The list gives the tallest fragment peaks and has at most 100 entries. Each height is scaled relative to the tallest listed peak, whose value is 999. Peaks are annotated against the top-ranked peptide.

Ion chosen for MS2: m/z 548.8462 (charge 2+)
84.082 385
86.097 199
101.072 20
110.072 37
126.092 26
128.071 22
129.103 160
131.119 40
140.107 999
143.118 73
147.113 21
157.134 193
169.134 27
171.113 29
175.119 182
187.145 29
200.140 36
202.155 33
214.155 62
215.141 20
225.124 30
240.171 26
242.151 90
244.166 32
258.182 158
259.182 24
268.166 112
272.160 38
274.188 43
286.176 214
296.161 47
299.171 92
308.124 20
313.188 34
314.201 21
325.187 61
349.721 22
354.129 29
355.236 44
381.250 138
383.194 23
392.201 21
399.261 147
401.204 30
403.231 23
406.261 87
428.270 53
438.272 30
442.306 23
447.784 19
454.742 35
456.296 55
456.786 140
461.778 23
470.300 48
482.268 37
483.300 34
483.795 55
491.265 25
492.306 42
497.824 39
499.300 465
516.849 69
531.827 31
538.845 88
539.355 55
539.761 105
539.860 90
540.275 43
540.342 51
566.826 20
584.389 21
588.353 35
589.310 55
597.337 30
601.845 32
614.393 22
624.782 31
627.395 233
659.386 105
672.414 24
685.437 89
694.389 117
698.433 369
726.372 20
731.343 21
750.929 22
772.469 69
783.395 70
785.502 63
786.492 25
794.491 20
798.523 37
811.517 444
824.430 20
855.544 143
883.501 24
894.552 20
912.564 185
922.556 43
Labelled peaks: 84.08 imm(K-NH3) | 86.10 imm(L/I) | 157.13 a1 | 175.12 y1 | 187.15 internal TL-CO | 200.14 internal AK | 215.14 internal TL | 258.18 a2 | 268.17 b2-H2O | 286.18 b2 | 314.20 y5++ | 325.19 internal PNI | 349.72 y6++ | 381.25 b3-H2O | 399.26 b3 | 406.26 y7++ | 442.31 a4 | 447.78 y8-H2O++ | 456.79 y8++ | 470.30 b4 | 482.27 y4-NH3 | 499.30 y4 | 627.40 y5 | 698.43 y6 | 794.49 y7-NH3 | 811.52 y7 | 894.55 y8-H2O | 912.56 y8
Best match: K[Propionyl]TLAKPNIR (strong)
Modified residues: propionylation on K1; Molecular formula: C49H89N15O13; Calculated monoisotopic mass: 1095.6764 Da; Error: +1.3 ppm; Matched intensity: 48%; Backbone bonds with an ion: 6 of 8; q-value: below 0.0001; From protein: Trifunctional enzyme subunit beta, mitochondrial (HADHB, P55084); Location: 44-52; Order not fixed by the main ion series: P6-I8

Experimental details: The sample comes from Homo sapiens. Sample details: strain: U2OS; material: cells (histone gel bands from total extract). Digestion was done with trypsin. Measured on Q Exactive HF (HCD).